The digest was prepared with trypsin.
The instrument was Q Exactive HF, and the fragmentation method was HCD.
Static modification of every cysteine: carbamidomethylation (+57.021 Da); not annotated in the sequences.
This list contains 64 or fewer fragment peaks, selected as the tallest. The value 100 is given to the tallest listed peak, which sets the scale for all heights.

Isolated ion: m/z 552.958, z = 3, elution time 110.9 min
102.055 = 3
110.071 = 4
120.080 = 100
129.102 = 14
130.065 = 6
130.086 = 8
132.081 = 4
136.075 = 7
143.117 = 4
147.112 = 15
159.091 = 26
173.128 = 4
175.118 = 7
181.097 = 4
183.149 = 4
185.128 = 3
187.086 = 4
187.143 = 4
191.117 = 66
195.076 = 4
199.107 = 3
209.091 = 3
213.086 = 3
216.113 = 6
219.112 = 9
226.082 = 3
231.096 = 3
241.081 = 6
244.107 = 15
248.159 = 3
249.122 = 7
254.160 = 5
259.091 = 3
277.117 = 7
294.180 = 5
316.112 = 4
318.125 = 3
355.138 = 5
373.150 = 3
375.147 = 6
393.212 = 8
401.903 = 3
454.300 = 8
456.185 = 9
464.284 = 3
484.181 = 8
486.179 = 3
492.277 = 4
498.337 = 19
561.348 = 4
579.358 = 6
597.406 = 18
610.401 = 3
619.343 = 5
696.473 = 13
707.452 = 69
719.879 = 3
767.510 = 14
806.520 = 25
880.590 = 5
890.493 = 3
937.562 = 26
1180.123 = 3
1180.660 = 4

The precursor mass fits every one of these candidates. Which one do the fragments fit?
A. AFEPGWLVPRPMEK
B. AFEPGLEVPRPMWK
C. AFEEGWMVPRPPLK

C, sequence AFEEGWMVPRPPLK. The counts of b and y ions that match are 3 for A, 3 for B and 9 for C.

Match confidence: 99%
Fragment matches: 147.112 (y1); 454.300 (y4); 610.401 (y5); 707.452 (y6); 806.520 (y7); 937.562 (y8); 1180.660 (y10); 719.879 (y12^2+); 219.112 (b2); 129.102 (y1-18); 130.086 (y1-17); 191.117 (a2); 216.113 (internal GW-28); 231.096 (internal EE-28); 241.081 (internal EE-18); 244.107 (internal GW); 249.122 (internal FE-28); 254.160 (internal PR); 259.091 (internal EE); 277.117 (internal FE); 316.112 (internal EEG); 318.125 (internal WM); 355.138 (internal EGW-18); 373.150 (internal EGW); 375.147 (internal GWM); 561.348 (internal PRPPL); 102.055 (immonium E); 120.080 (immonium F); 159.091 (immonium W)